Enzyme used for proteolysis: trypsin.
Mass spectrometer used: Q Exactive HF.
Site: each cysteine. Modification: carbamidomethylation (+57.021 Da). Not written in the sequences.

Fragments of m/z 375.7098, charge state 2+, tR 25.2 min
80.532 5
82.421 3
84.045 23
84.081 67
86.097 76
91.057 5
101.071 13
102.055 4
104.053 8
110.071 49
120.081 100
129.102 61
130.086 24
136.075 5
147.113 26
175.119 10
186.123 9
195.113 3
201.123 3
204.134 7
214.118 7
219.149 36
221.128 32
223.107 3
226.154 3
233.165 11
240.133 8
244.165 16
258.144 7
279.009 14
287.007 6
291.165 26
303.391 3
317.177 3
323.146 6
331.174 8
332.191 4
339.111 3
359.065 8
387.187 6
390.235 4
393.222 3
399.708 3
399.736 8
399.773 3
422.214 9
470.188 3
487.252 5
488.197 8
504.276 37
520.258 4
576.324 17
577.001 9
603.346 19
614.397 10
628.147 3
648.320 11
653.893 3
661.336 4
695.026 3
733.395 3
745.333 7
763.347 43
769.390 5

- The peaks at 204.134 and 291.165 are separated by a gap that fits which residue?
  They sit 87.031 apart, and that matches serine (S) (residue mass 87.032).

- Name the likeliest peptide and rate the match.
  - FVNVSGK: near certain

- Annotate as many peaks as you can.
  F immonium = 120.081, K-NH3 immonium = 84.081, y1-H2O = 129.102, y5 = 504.276, a2 = 219.149, y1 = 147.113, y3 = 291.165, y1-NH3 = 130.086, y6 = 603.346, y2-H2O = 186.123, y2 = 204.134, y5-NH3 = 487.252, y4 = 390.235

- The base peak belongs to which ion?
  At m/z 120.081 the ion is F immonium, which denotes the immonium ion of phenylalanine.

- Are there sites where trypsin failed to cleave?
  It has none.